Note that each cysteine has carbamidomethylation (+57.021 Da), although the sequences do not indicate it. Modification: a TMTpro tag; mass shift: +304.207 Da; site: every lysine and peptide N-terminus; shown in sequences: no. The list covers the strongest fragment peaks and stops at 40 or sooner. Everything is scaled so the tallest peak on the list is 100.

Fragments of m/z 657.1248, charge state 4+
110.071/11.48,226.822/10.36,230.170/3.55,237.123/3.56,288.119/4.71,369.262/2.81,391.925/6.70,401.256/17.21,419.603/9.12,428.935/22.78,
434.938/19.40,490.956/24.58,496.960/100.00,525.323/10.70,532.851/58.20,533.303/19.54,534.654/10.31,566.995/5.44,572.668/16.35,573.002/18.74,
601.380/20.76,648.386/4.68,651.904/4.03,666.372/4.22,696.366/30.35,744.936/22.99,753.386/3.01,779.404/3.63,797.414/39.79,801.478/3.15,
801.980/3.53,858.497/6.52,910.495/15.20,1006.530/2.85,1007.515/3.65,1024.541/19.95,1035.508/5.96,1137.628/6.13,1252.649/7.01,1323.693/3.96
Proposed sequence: KIVDHTADINLTYSSIAR
Probability: 0.99
Other possibilities: none
PTMs: only the fixed ones | Theoretical neutral mass: 2624.4783 Da | Bond coverage: 11 of 17 | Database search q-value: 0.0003 | Observed mass: 2624.470 Da | Residues the ladder does not order: I2-D4, S14-R18
Marked peaks:
533.30	y5
696.37	y6
797.41	y7
910.50	y8
1024.54	y9
1137.63	y10
1252.65	y11
1323.69	y12
369.26	b1^2
532.85	b4^2
601.38	b5^2
401.26	b5^3
651.90	b6^2
434.94	b6^3
744.94	b8^2
496.96	b8^3
801.48	b9^2
534.65	b9^3
858.50	b10^2
572.67	b10^3
779.40	y7-H2O
1006.53	y9-H2O
1007.52	y9-NH3
288.12	internal TAD
110.07	immonium H
573.00	b10^3 isotope
801.98	b9^2 isotope

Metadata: The biological source of the sample is Bdellovibrio bacteriovorus HD100. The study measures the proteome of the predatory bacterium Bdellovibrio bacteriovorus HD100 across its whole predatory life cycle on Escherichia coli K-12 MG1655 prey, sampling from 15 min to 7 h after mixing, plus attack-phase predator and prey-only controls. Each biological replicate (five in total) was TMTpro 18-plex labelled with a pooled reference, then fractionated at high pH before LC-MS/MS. The sample: strain: HD100 and K-12 MG1655; material: cell pellet; genotype: wild type; medium: Ca/HEPES buffer. Cleaved with trypsin. The mass spectrometer used for acquisition was Orbitrap Fusion Lumos.